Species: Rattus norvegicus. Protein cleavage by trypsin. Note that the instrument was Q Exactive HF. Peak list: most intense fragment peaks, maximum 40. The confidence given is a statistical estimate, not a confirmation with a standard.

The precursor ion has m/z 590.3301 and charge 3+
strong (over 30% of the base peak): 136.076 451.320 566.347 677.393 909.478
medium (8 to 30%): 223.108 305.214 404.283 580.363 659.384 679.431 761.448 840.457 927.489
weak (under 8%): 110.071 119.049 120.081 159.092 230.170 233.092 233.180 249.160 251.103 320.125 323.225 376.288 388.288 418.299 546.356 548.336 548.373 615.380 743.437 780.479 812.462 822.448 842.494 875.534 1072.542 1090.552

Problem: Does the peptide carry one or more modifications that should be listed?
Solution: Yes. Modification(s): a TMTpro tag on the N-terminus and a TMTpro tag on K9.

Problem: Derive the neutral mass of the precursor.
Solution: 1767.968 Da, the result of (m/z minus 1.00728) times 3.

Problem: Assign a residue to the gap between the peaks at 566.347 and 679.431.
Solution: They sit 113.084 apart, and that matches leucine or isoleucine (L/I) (residue mass 113.084).

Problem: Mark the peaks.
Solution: 136.08 imm Y | 159.09 imm W | 223.11 internal-SY-CO | 233.09 internal-SY-H2O | 251.10 internal-SY | 305.21 tag ion | 376.29 a1 | 404.28 b1 | 451.32 y1 | 548.34 y2-H2O | 566.35 y2 | 659.38 b3-H2O | 677.39 b3 | 679.43 y3 | 812.46 a4 | 822.45 b4-H2O | 840.46 b4 | 842.49 y4 | 909.48 b5-H2O | 927.49 b5 | 1072.54 b6-H2O | 1090.55 b6

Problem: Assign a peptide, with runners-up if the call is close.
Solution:
1. [+304.2071]-VWSYSYLDK[+304.2071] [very strong]

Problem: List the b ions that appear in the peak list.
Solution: b1, b3, b4, b5 and b6.

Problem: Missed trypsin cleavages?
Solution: The peptide contains none.

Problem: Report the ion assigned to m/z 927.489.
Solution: Peak m/z 927.489 -> b5: the first 5 residues (VWSYS), charge 1+.